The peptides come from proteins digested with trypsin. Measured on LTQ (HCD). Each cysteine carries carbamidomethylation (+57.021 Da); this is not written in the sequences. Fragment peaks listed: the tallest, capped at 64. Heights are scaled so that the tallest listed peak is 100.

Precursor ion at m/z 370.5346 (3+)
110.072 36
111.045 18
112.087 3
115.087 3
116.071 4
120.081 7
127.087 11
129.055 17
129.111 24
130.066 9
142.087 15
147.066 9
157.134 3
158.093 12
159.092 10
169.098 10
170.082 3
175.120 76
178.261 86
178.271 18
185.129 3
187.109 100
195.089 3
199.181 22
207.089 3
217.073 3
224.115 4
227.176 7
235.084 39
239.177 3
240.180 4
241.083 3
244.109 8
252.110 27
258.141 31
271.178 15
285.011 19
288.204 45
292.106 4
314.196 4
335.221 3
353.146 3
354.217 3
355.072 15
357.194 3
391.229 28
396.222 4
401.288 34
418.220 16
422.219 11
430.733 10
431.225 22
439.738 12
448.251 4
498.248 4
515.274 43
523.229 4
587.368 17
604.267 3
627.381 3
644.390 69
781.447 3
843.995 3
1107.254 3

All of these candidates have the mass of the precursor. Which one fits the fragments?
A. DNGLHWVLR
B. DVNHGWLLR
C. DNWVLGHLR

B
Matched b and y ions stand at 2 for A, 9 for B and 2 for C.

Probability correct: 99%
Peaks accounted for: 187.109 -> a2, 175.120 -> y1, 644.390 -> y5, 288.204 -> y2, 110.072 -> Imm-H, 401.288 -> y3, 391.229 -> y6²⁺, 252.110 -> int(NH), 199.181 -> int(LL-CO), 587.368 -> y4, 271.178 -> y2-NH3, 439.738 -> y7-NH3²⁺, 158.093 -> y1-NH3, 159.092 -> Imm-W, 244.109 -> int(GW), 227.176 -> int(LL), 224.115 -> int(NH-CO), 448.251 -> y7²⁺, 523.229 -> b5, 781.447 -> y6, 357.194 -> int(GWL), 195.089 -> int(HG), 112.087 -> Imm-R-NH3